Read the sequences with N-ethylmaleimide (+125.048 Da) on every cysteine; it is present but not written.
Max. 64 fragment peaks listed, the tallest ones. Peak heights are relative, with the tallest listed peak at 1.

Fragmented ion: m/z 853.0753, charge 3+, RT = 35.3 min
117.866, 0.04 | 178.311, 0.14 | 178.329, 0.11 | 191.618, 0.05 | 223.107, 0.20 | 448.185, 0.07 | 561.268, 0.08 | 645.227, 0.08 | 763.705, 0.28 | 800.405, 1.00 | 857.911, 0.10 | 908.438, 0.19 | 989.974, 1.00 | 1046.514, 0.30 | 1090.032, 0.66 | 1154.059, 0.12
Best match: SYQSIYTDPSTRPSHAASISSSSK (confidence 0.90)
Molecular formula: C108H169N31O41; Monoisotopic mass: 2556.2092 Da; Error: -2.0 ppm; Explained intensity: 84%; Cleavages seen: 7 of 23; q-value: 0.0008; Protein match: BY PROTMAP: gi|472585976|gb|EMS23518.1| NADPH:quinone reductase Zn-dependent oxidoreductase [Rhodosporidium toruloides NP11] gi|647395625|emb|CDR37196.1| RHTO0S02e11848g1_1 [Rhodosporidium toruloides] (FGENESH: predicted gene_5.171, A0A0K3CDY3); Protein positions: 16-39; Protein's organism: Rhodotorula toruloides; Order taken from the database: S1-Y2, P9-K24
Peak annotations:
a2	223.107
b4-H2O	448.185
b5-H2O	561.268
y16^2+	800.405
y17^2+	857.911
y18^2+	908.438
y19^2+	989.974
y20^2+	1046.514
y21^2+	1090.032
y22^2+	1154.059

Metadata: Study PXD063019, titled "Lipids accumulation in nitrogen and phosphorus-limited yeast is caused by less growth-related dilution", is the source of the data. Species listed for the study: Yarrowia lipolytica and Rhodotorula toruloides. Sample conditions: strain: IFO0880; material: cells; method: label-free data-dependent acquisition, Orbitrap Fusion Lumos. Digested with trypsin. Method used for fragmentation: HCD.